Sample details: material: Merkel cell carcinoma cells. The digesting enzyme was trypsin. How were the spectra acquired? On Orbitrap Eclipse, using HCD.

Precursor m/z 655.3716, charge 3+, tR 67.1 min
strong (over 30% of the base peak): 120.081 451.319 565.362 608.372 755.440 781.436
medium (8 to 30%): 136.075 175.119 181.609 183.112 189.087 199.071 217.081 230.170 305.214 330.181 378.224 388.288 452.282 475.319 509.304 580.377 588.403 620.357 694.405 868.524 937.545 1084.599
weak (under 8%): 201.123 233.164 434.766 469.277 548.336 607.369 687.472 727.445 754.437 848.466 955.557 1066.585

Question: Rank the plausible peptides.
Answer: (+304.21)-FGVFLSEVSENK(+304.21)
Confidence: 0.99

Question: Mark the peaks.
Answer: {"120.081": "imm. F", "183.112": "internal LS-H2O", "189.087": "internal SE-CO", "199.071": "internal SE-H2O", "201.123": "internal LS", "217.081": "internal SE", "305.214": "whole tag", "451.319": "y1", "452.282": "b1", "509.304": "b2", "548.336": "y2-NH3", "565.362": "y2", "580.377": "a3", "608.372": "b3", "694.405": "y3", "727.445": "a4", "755.440": "b4", "781.436": "y4", "868.524": "b5", "937.545": "b6-H2O", "955.557": "b6", "1066.585": "b7-H2O", "1084.599": "b7"}

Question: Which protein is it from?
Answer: Volume-regulated anion channel subunit LRRC8D (LRRC8D, Q7L1W4), residues 434 to 445.

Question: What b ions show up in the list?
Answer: b1, b2, b3, b4, b5, b6 and b7.

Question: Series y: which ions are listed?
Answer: y1, y2, y3 and y4.